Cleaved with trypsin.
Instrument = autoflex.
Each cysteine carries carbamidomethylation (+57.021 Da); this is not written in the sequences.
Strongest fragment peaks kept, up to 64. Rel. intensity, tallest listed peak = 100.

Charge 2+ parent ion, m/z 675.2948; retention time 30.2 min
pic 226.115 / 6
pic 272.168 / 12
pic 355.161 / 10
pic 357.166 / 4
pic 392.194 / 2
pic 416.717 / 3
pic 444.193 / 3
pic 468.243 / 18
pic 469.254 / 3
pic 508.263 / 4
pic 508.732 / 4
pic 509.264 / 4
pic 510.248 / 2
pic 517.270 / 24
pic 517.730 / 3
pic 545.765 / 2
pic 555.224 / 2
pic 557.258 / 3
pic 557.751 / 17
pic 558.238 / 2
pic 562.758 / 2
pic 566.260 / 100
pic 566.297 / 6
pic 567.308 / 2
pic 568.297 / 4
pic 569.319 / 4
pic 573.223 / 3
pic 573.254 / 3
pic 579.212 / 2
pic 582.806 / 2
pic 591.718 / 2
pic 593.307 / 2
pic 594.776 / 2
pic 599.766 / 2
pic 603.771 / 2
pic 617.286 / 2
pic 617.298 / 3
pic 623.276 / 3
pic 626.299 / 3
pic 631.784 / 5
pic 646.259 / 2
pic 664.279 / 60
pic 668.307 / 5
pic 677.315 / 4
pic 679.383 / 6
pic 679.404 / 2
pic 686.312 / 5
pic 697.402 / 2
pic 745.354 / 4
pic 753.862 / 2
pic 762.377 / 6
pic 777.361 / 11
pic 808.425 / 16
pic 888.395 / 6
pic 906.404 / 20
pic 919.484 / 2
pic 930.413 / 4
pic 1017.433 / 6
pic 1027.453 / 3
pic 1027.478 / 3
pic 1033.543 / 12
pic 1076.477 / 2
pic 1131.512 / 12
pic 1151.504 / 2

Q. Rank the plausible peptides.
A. SMPQELPQS[Phospho]PR (near certain)

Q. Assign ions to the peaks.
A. {"226.115": "internal PQ", "272.168": "y2", "355.161": "internal PQE", "444.193": "b4", "468.243": "internal PQEL", "469.254": "y4-H3PO4", "508.732": "y8-H2O^2", "517.270": "y9-H3PO4^2", "517.730": "y8^2", "555.224": "b5-H2O", "557.258": "y9-H2O^2", "557.751": "y9-NH3^2", "566.260": "y9^2", "566.297": "y5-H3PO4", "573.223": "b5", "623.276": "y10-NH3^2", "626.299": "p-H3PO4^2", "631.784": "y10^2", "646.259": "y5-H2O", "664.279": "y5", "668.307": "b6-H2O", "679.383": "y6-H3PO4", "686.312": "b6", "777.361": "y6", "808.425": "y7-H3PO4", "888.395": "y7-H2O", "906.404": "y7", "1017.433": "y8-NH3", "1033.543": "y9-H3PO4", "1131.512": "y9"}

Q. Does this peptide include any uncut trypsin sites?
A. Count: 0.